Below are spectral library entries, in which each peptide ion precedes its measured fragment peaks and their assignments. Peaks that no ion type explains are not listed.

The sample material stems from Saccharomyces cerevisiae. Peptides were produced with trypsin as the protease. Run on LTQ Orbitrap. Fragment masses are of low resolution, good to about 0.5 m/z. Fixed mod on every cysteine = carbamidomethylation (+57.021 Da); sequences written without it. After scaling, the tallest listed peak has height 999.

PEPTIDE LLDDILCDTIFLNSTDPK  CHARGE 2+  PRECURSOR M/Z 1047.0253
460.36 87 y4
547.34 127 y5
661.49 353 y6
683.60 110 b6
774.54 255 y7
921.62 999 y8
922.72 179 y8 M+1
958.50 97 b8
1034.59 104 y9
1135.82 134 y10
1154.58 298 b10-18
1155.64 90 b10-18 M+1
1172.59 478 b10
1173.58 111 b10 M+1
1250.79 242 y11
1301.74 122 b11-18
1410.80 440 y12
1411.89 142 y12 M+1
1432.72 360 b12
1433.68 104 b12 M+1
1523.89 374 y13
1524.80 123 y13 M+1
1832.11 127 b16-18
Reliability: 99%

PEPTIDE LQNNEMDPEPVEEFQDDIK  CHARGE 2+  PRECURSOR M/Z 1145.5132
358.31 15 y3-17
490.38 16 y4
582.31 20 b5-17
599.42 35 b5
730.47 39 b6
765.51 73 y6
827.42 23 b7-18
828.44 127 b7-17
829.54 23 b7-17 M+1
845.40 307 b7
846.35 37 b7 M+1
894.49 69 y7
1005.53 20 y8-18
1023.62 125 y8
1024.90 88 y17^2
1054.44 84 b9-17
1055.53 19 b9-17 M+1
1071.53 176 b9
1072.62 41 b9 M+1
1219.71 341 y10
1220.77 86 y10 M+1
1250.56 23 b11-17
1267.68 69 b11
1268.71 21 b11 M+1
1396.62 38 b12
1427.80 39 y12-18
1445.70 999 y12
1446.84 330 y12 M+1
1508.71 15 b13-17
1525.73 30 b13
1542.82 16 y13-18
1560.76 263 y13
1561.82 88 y13 M+1
1672.78 24 b14
1673.68 15 b14 M+1
1691.87 99 y14
1693.00 30 y14 M+1
1800.81 22 b15
1915.83 37 b16
Reliability: 99%

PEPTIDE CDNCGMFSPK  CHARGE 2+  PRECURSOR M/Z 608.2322
244.18 73 y2
331.27 163 y3
461.35 37 y4-17
478.39 67 y4
532.15 82 b4-18
533.28 122 b4-17
550.15 120 b4
592.33 111 y5-17
599.15 999 prec-18^2
666.57 125 y6
738.32 41 b6
826.46 98 y7
868.23 77 b7-17
885.55 45 b7
940.60 154 y8
954.37 42 b8-18
955.36 76 b8-17
972.41 42 b8
Reliability: 99%